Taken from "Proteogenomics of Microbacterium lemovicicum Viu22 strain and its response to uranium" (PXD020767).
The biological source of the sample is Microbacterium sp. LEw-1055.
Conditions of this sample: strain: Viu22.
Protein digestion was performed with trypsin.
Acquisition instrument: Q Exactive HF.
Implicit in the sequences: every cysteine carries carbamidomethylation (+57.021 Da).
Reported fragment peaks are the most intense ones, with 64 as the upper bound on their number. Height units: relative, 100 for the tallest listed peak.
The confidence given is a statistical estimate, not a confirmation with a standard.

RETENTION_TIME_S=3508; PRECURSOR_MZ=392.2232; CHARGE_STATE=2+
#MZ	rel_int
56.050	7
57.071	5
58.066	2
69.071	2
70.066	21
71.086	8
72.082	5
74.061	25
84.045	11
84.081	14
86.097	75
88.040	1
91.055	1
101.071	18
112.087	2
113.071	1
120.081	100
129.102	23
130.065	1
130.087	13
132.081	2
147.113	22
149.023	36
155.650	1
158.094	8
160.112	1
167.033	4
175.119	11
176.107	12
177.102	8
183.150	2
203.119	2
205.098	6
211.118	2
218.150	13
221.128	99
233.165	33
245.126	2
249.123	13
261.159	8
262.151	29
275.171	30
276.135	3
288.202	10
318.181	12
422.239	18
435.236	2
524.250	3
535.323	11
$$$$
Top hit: TFIFGAK (prob. 75%); else TFLFGAK (prob. 20%)
These differ only by I and L, which have the same mass.
Observed mass: 782.432 Da
What each peak is (best match): 120.081 immonium F | 221.128 a2 | 86.097 immonium L/I | 233.165 int. FI-CO | 275.171 y3 | 74.061 a1 | 129.102 y1-H2O | 147.113 y1 | 422.239 y4 | 84.081 immonium K-NH3 | 249.123 b2 | 218.150 y2 | 130.087 y1-NH3 | 318.181 int. IFG | 535.323 y5 | 261.159 int. FI | 177.102 int. FG-CO | 205.098 int. FG | 276.135 int. FGA